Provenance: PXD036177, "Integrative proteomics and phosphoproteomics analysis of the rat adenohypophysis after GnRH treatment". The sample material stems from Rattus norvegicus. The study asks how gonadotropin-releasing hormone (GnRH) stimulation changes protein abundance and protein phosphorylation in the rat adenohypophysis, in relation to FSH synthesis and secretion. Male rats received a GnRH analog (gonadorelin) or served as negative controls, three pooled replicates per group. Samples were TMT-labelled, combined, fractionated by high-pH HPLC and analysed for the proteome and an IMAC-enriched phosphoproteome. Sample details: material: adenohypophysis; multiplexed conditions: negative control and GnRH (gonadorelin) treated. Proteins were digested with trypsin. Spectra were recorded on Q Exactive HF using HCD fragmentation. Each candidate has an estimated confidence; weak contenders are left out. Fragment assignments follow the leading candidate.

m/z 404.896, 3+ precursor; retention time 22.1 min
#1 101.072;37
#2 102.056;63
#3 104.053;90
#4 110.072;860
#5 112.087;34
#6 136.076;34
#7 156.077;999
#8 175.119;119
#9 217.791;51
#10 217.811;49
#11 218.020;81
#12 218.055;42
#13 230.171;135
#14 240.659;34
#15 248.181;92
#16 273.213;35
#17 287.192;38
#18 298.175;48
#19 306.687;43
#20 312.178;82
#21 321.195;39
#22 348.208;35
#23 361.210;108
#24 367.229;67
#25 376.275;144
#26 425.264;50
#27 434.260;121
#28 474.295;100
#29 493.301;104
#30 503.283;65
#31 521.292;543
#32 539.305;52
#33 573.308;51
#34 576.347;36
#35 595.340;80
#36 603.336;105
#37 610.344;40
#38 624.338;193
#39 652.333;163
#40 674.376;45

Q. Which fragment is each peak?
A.
y1: 175.119
y2: 312.178
y3: 425.264
y4: 539.305
y5: 610.344
b1: 361.210
b2: 474.295
b3: 603.336
b4: 674.376
y4-H2O: 521.292
imm(E): 102.056
imm(M): 104.053
imm(H): 110.072
imm(R-NH3): 112.087
tag ion: 230.171

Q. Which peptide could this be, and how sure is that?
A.
#1 [+229.1629]-MIEANIHR 99%

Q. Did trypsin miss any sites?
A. There are none.

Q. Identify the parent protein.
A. Circadian locomoter output cycles protein kaput (Clock, Q9WVS9), residues 536 to 543.

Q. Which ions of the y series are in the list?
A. y1, y2, y3, y4 and y5.